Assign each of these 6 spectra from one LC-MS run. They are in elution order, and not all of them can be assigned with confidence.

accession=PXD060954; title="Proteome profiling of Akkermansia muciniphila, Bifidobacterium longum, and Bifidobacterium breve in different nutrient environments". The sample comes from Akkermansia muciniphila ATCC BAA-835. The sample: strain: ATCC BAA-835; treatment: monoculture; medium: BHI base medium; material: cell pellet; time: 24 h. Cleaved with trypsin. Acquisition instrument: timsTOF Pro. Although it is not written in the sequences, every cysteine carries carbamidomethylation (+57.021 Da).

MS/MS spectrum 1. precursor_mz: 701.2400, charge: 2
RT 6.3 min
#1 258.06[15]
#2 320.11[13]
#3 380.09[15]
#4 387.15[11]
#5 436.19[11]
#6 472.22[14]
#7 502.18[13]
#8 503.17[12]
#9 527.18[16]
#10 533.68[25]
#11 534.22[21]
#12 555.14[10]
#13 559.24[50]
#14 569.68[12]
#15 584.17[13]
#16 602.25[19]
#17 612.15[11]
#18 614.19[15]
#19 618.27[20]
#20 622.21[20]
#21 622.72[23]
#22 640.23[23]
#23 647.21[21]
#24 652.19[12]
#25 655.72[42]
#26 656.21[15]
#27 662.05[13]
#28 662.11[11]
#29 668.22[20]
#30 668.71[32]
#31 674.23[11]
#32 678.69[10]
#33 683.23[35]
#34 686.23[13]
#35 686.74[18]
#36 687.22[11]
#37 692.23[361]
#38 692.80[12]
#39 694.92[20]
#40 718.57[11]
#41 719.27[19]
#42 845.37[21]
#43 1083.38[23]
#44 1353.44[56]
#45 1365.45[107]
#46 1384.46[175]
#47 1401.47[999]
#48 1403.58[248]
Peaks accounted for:
mz,ion
472.22,y5
555.14,b5
559.24,y6
612.15,b6
622.21,y12^2
622.72,y12^2+i
692.23,precursor-18^2
719.27,y7
1083.38,y11
1401.47,precursor
ID: ASCPDGACSSSAAH, carrying an aluminium ion in place of three protons (+23.958 Da) at an undetermined site (confidence 0.75); something unlisted (confidence 0.25)

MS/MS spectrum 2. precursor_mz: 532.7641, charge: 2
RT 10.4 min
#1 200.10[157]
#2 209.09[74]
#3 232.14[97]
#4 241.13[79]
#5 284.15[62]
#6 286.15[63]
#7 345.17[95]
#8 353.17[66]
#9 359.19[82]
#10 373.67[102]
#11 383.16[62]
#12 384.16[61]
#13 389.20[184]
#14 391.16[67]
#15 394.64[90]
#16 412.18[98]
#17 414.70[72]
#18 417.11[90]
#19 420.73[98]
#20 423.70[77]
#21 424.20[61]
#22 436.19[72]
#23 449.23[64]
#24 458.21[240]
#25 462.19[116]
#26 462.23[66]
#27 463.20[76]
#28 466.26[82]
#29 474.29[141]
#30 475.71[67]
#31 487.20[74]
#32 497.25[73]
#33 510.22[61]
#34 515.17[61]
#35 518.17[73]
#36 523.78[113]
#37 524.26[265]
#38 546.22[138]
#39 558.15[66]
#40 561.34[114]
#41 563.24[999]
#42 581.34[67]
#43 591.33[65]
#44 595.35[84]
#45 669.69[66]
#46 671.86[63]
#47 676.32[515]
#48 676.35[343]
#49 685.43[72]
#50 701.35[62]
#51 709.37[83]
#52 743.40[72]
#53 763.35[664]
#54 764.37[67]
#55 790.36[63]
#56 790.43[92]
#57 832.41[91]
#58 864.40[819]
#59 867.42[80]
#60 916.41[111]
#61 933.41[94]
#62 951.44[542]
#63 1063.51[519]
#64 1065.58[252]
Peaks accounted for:
mz,ion
232.14,y2
373.67,y7-17^2
389.20,b4
423.70,y8-18^2
424.20,y8-17^2
462.19,y4
546.22,y5-17
563.24,y5
676.32,y6
763.35,y7
864.40,y8
933.41,y9-18
951.44,y9
ID: ISTSLTDDGR (confidence 0.99)

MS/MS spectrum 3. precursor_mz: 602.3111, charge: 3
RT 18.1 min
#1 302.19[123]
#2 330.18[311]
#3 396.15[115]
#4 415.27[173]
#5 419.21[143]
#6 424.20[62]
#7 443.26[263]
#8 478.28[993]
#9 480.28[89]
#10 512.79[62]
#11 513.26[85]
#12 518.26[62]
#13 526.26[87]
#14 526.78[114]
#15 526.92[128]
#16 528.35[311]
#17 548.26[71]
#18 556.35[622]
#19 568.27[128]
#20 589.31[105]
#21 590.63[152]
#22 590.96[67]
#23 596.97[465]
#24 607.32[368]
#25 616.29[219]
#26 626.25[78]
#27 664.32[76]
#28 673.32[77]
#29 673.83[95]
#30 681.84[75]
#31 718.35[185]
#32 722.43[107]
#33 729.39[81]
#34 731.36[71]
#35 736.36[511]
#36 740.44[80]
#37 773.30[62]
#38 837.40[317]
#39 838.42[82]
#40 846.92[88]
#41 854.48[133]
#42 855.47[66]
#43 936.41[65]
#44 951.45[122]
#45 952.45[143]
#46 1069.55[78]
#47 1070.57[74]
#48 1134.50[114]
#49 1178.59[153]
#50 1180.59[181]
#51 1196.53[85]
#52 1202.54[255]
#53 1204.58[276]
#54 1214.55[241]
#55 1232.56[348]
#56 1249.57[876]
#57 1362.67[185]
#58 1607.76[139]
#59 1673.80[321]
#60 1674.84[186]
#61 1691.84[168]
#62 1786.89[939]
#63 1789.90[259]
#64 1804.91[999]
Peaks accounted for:
mz,ion
330.18,int. LS[-18.0106]F
415.27,a4
419.21,y7^2
443.26,b4
478.28,y4
526.92,y14^3
528.35,a5
556.35,b5
589.31,y5-18
607.32,y5
616.29,y11-18^2
673.32,y12-17^2
673.83,y12-17^2+i
681.84,y12^2
718.35,y6-18
722.43,b7-18
736.36,y6
740.44,b7
837.40,y7
854.48,b8
951.45,y8
952.45,y8+i
1069.55,b10
1134.50,y10-18
1180.59,b11-18
1232.56,y11-17
1249.57,y11
1362.67,y12
1673.80,y15-18
1691.84,y15
1804.91,precursor
ID: LLS[-18.0106]FLPSNNTEEPPHK (confidence 0.85); something unlisted (confidence 0.15)

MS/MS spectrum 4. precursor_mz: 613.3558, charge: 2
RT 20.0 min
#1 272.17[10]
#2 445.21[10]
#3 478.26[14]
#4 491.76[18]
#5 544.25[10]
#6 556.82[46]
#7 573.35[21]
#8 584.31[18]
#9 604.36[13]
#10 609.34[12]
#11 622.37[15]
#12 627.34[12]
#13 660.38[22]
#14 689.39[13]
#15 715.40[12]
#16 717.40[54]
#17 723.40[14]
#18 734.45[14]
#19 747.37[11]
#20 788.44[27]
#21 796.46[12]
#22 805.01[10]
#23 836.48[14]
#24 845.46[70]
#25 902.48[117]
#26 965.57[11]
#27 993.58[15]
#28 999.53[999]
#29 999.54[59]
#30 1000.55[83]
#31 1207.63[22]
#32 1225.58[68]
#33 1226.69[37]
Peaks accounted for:
mz,ion
491.76,y10-17^2
556.82,y11^2
573.35,y4
660.38,y5
717.40,y6
788.44,y7
845.46,y8
902.48,y9
999.54,y10
ID: ILPGGAGSWVLR (confidence 0.99)

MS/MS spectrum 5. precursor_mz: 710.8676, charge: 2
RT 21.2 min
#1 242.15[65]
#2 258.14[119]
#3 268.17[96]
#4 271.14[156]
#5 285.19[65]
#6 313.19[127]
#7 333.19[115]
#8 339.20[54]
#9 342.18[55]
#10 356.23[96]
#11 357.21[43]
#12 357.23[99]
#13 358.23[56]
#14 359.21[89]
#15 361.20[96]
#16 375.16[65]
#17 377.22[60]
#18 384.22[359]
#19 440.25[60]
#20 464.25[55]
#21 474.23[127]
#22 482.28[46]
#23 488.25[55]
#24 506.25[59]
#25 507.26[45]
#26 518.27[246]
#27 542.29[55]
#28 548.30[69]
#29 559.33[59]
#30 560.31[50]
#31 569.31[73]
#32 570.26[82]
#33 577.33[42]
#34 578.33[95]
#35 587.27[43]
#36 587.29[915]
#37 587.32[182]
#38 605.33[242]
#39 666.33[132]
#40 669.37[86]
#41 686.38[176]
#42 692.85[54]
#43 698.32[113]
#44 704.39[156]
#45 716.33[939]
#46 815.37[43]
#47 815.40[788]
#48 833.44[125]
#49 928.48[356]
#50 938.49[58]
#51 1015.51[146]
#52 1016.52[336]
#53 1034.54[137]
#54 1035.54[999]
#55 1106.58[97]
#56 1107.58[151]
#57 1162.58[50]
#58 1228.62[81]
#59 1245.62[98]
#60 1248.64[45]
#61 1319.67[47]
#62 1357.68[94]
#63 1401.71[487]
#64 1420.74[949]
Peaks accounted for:
mz,ion
258.14,b3
361.20,y2
474.23,b5-18
570.26,y4-17
577.33,a6
578.33,a6+i
587.29,y4
587.32,b6-18
605.33,b6
686.38,b7-18
698.32,y5-18
704.39,b7
716.33,y5
815.40,y6
833.44,b8
928.48,y7
1015.51,y8
1016.52,y8+i
1162.58,y9
1245.62,b11
ID: VGTFSLVEPEWR as its M+1 isotope (confidence 0.99)

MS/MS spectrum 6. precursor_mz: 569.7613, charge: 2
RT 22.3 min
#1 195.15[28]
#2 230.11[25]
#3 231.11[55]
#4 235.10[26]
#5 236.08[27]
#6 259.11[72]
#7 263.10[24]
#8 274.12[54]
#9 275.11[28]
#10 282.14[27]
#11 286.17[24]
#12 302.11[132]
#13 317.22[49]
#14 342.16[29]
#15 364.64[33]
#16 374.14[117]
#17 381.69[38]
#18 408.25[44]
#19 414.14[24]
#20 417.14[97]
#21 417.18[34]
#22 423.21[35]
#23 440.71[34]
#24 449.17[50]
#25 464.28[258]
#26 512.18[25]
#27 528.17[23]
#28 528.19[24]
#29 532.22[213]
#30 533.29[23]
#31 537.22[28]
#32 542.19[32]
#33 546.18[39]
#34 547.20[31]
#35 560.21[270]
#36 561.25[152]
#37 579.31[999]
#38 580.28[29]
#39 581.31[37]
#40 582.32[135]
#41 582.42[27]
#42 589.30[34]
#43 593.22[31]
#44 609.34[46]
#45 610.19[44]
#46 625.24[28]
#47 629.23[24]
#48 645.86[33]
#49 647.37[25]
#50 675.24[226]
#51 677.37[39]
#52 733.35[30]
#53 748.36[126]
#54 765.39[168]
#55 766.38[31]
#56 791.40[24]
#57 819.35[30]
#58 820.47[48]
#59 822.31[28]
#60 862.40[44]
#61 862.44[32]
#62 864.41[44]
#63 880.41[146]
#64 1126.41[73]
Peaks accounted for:
mz,ion
231.11,a2
259.11,b2
263.10,int. FD
302.11,int. DW
317.22,y3
374.14,b3
417.14,int. DWD
440.71,y7^2
464.28,y4
532.22,a4
560.21,b4
561.25,precursor-17^2
579.31,y5
675.24,b5
748.36,y6-17
765.39,y6
822.31,b6
862.40,y7-18
880.41,y7
ID: [-18.0106]-EFDWDFIGK (confidence 0.70); something unlisted (confidence 0.30)